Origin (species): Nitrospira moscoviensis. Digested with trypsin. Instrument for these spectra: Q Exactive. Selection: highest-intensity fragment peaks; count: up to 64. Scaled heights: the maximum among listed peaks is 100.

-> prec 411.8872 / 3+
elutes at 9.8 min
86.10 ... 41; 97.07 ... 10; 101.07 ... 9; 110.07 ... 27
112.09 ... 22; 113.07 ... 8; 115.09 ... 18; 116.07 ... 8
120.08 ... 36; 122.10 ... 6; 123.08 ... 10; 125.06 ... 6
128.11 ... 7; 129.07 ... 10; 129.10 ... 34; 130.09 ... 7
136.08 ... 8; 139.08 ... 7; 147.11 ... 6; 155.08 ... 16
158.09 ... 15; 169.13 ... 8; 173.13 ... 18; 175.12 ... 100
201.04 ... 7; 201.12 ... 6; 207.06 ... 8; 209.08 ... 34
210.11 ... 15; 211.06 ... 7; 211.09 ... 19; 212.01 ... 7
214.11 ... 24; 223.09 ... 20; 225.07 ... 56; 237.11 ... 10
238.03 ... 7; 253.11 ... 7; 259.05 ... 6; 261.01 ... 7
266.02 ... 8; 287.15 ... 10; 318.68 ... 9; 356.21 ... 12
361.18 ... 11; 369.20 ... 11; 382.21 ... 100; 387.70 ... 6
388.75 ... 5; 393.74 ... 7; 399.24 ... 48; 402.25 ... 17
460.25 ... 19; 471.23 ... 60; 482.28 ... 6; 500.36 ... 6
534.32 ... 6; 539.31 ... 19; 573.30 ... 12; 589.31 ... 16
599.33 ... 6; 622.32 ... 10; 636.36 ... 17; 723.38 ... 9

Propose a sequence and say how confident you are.
AGARDFRVADR - 99%

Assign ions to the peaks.
y1 at 175.12, y3 at 361.18, y4 at 460.25, y6++ at 382.21, b2 at 129.07, b4 at 356.21, b5 at 471.23, b7++ at 387.70, y1-NH3 at 158.09, y5-NH3 at 599.33, y10-NH3++ at 573.30, a2 at 101.07, immonium R-NH3 at 112.09, immonium F at 120.08
Likely interfering peptide: KNVGPVPGIGHR, 3+, precursor 410.91. Ions: y3 at 369.20, y4 at 482.28, y5 at 539.31, y6 at 636.36